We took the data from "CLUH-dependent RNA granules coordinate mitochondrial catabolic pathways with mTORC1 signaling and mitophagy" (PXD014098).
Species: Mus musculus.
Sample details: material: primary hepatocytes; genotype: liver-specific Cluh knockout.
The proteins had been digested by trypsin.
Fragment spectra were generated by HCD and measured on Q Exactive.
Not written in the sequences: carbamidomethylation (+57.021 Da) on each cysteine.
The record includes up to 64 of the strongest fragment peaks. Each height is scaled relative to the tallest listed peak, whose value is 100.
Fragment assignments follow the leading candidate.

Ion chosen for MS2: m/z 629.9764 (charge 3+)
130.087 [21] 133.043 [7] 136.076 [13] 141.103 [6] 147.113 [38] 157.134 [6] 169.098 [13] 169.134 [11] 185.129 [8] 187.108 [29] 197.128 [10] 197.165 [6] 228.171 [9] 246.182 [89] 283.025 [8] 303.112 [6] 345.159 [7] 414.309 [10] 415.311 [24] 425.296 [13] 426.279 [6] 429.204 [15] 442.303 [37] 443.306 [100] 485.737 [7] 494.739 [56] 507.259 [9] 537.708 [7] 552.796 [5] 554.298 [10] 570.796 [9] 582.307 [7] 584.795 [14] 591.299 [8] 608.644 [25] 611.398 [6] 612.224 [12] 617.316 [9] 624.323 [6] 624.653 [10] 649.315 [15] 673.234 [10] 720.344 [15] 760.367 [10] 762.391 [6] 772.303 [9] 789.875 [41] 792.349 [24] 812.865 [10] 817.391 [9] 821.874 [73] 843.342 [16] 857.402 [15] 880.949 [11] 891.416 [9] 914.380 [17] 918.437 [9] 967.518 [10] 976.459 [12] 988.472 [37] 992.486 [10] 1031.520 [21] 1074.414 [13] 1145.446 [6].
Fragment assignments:
| m/z | ion |
|---|---|
| 147.11 | y1 +K |
| 246.18 | y2 +V |
| 591.30 | y5 +TED |
| 720.34 | y6 +E |
| 857.40 | y7 +H |
| 429.20 | y7++ |
| 817.39 | b7 |
| 918.44 | b8 +T |
| 1031.52 | b9 +L |
| 584.80 | b10++ +H |
| 649.32 | b11++ +E |
| 821.87 | b14++ +TED |
| 130.09 | y1-NH3 |
| 228.17 | y2-H2O |
| 967.52 | b9-CH4SO |
| 507.26 | b9-H2O++ |
| 812.87 | b14-H2O++ |
| 608.64 | precursor-CH4SO+++ |
Shortlist:
1) LGLM[Oxidation]RDDTLHETEDVK | 0.90
Mods: oxidation on M4
Chemical formula: C78H130N22O30S
Precursor error: +1.6 ppm
Intensity explained: 37%
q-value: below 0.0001
From protein: Cytochrome b-c1 complex subunit 7 (Uqcrb, Q9D855)
Taxon: Mus musculus
Observed mass: 1886.907 Da
Order not shown by the fragments: L1-D7, T12-D14